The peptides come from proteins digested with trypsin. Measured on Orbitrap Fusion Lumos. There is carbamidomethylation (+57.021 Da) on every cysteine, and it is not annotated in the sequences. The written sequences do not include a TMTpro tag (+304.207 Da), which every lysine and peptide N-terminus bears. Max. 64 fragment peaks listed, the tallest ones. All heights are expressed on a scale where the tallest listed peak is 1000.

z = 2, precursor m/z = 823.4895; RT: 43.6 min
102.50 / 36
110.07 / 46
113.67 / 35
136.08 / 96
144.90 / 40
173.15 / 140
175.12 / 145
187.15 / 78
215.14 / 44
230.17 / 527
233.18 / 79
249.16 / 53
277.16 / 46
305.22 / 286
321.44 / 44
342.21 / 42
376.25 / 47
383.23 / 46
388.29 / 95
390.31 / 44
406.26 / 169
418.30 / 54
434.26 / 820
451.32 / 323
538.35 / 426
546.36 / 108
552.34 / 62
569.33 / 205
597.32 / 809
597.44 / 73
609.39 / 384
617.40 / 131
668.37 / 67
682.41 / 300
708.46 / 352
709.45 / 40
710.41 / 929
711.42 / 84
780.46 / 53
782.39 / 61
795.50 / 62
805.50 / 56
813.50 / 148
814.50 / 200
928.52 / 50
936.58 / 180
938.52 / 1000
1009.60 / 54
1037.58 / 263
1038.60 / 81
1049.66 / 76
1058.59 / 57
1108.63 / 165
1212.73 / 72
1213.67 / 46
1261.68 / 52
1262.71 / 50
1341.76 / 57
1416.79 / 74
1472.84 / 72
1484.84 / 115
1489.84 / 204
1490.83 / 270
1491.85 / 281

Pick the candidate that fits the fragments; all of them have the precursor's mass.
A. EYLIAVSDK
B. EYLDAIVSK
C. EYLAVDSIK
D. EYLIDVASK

Answer: D (EYLIDVASK). Matched fragment ions of the b and y series: 7 for A, 9 for B, 7 for C and 11 for D.

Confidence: 99%
Peak assignments:
* 451.32 = y1
* 538.35 = y2
* 609.39 = y3
* 708.46 = y4
* 1049.66 = y7
* 434.26 = b1
* 597.32 = b2
* 710.41 = b3
* 938.52 = b5
* 1037.58 = b6
* 1108.63 = b7
* 406.26 = a1
* 569.33 = a2
* 682.41 = a3
* 1009.60 = a6
* 249.16 = int YL-CO
* 277.16 = int YL
* 136.08 = immonium Y
* 305.22 = tag ion